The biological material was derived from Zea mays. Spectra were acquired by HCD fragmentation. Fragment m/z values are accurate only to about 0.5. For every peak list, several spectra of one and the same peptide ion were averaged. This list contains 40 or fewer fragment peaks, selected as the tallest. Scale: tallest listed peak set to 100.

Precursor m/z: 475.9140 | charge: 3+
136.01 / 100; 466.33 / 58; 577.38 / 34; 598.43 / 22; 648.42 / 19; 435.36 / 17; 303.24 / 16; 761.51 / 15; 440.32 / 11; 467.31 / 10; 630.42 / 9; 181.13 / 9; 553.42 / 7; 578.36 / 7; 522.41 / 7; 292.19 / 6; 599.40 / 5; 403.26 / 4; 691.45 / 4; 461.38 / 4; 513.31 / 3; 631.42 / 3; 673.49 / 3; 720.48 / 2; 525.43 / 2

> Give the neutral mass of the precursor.
M = (m/z − 1.00728) × 3 = 1424.720 Da.

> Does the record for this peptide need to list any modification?
No modifications to list.

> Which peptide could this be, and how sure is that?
{"IAHLYYAQYQR": "firm"}

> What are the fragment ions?
303.24 y2, 466.33 y3, 435.36 b4, 598.43 b5, 761.51 b6, 577.38 y4-17, 648.42 y5-17 or y10-17^2, 136.01 Imm-Y, 467.31 y3 13C, 578.36 y4-17 13C, 599.40 b5 13C

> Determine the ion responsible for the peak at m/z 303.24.
Ion y2 is the peak at m/z 303.24: the last 2 residues (QR), charge 1+.

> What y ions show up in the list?
y2 and y3.

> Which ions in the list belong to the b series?
b4, b5 and b6.